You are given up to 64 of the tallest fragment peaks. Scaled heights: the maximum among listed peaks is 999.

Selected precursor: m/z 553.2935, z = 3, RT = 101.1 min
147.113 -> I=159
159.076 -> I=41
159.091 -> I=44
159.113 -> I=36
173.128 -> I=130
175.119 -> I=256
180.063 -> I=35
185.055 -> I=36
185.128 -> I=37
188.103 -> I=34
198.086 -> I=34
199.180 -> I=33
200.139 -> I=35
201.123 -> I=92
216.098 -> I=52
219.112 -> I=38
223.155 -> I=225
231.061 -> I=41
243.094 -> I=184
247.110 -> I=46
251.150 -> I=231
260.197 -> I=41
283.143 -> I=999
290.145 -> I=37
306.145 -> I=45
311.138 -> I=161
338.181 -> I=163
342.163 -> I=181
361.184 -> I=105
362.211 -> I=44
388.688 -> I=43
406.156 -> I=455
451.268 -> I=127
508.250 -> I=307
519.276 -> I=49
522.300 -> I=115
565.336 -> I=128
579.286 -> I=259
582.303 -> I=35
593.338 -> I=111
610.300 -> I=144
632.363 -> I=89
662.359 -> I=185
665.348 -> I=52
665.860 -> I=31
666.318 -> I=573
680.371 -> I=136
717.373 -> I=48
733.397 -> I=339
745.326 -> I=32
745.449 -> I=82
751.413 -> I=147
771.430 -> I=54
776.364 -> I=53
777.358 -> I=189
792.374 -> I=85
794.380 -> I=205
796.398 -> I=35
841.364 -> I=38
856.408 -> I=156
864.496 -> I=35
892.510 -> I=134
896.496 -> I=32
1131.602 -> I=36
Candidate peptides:
* SIHLAASALQSAFADR - high, 99%
Mods: none
Monoisotopic mass: 1656.8584 Da
Precursor mass error: +0.2 ppm
Explained intensity: 53%
Cleavages seen: 14 of 15
Protein: Glutathione hydrolase proenzyme (B9G79_02105, A0A1Z3N4N8)
Position in protein: 320-335
Precursor neutral mass: 1656.859 Da
Labelled peaks: 159.076 int AS; 173.128 a2; 175.119 y1; 185.128 int LA; 188.103 int QS-CO; 198.086 int QS-H2O; 201.123 b2; 216.098 int QS; 219.112 int AF; 223.155 int IH-CO; 251.150 int IH; 290.145 y2; 306.145 int SAF; 338.181 b3; 361.184 y3; 388.688 y7-H2O++; 451.268 b4; 508.250 y4; 522.300 b5; 579.286 y5; 593.338 b6; 662.359 b7-H2O; 666.318 y6; 680.371 b7; 733.397 b8-H2O; 751.413 b8; 776.364 y7-H2O; 777.358 y7-NH3; 794.380 y7; 864.496 b9

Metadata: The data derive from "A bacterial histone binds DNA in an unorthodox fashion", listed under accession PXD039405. The digest was prepared with trypsin. How were the ions fragmented? By HCD.